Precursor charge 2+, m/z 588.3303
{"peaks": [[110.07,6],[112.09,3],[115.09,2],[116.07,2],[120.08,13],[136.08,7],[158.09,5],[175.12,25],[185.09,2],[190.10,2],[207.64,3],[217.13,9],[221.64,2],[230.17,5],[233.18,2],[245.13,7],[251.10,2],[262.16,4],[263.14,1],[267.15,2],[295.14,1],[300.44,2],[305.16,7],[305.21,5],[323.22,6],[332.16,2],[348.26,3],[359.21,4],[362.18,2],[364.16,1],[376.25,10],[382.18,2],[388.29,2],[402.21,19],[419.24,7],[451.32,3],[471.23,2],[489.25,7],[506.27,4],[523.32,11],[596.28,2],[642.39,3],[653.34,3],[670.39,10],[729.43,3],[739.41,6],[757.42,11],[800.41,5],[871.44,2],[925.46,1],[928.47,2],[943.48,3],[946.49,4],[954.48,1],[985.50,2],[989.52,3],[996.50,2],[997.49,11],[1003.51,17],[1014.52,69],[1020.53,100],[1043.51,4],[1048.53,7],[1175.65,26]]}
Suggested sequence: (tmtpro)-AFFSPFR
Probability: 98%
Modified residues: a TMTpro tag on the N-terminus
Molecular formula: C52[13C]7H83N11[15N]2O12
Calculated monoisotopic mass: 1174.6460 Da
Precursor mass error: +0.1 ppm
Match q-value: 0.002
Protein match: Peroxidasin homolog (PXDN, Q92626)
Protein positions: 1101-1107
Organism: Homo sapiens
Order not fixed by the main ion series: P5-F6
Explained peaks: 175.12 -> y1 +R, 419.24 -> y3 +PF, 506.27 -> y4 +S, 653.34 -> y5 +F, 800.41 -> y6 +F, 376.25 -> b1 +(tmtpro)-A, 523.32 -> b2 +F, 670.39 -> b3 +F, 757.42 -> b4 +S, 158.09 -> y1-NH3, 305.16 -> y2-NH3, 402.21 -> y3-NH3, 489.25 -> y4-NH3, 245.13 -> y4-NH3++, 739.41 -> b4-H2O, 348.26 -> a1, 642.39 -> a3, 729.43 -> a4, 1175.65 -> prec, 332.16 -> FSP internal, 364.16 -> FFS-H2O internal, 382.18 -> FFS internal, 112.09 -> imm. R-NH3, 120.08 -> imm. F, 305.21 -> tag ion

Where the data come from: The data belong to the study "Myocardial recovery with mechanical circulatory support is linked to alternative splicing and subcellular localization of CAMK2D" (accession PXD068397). In terms of species, the sample is from Homo sapiens. The peptides result from digestion with trypsin. The experiment used Q Exactive HF-X as its mass spectrometer. Charge deconvolution was applied to those fragments whose charge was readable.